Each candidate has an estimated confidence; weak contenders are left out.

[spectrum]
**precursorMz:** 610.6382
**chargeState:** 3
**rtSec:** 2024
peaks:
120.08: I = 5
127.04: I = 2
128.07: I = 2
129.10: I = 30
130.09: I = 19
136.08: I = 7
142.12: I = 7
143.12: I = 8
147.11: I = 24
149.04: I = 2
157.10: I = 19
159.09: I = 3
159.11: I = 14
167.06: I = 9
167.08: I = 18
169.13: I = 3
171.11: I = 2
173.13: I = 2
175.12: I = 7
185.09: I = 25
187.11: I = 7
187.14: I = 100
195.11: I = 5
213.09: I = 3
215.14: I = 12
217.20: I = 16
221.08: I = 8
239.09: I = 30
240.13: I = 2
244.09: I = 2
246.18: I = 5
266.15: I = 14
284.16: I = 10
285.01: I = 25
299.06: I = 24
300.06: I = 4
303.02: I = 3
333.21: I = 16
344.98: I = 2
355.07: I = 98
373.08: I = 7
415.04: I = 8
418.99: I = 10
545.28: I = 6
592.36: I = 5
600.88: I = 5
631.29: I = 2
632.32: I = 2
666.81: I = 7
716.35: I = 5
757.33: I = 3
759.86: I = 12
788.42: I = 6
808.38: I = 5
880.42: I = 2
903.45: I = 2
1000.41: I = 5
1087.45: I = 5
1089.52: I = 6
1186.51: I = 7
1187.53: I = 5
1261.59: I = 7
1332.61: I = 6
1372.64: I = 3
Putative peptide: TIPSVAGDWDRSPDSVK, probability 99%
Modified residues: none | Elemental formula: C79H124N22O28 | Monoisotopic mass: 1828.8955 Da | Cleavages seen: 12 of 16 | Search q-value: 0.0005
Fragment annotation:
129.10	y1-H2O
130.09	y1-NH3
147.11	y1
159.09	imm W
187.14	a2
215.14	b2
244.09	int AGD
246.18	y2
266.15	int PSV-H2O
284.16	int PSV
333.21	y3
545.28	y9++
631.29	y11++
632.32	y6
666.81	y12++
716.35	y13++
759.86	y14++
788.42	y7
808.38	y15++
903.45	y8
1089.52	y9
1187.53	y10-NH3
1261.59	y11
1332.61	y12

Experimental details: The digesting enzyme was trypsin. Acquisition details: instrument Q Exactive, fragmentation HCD.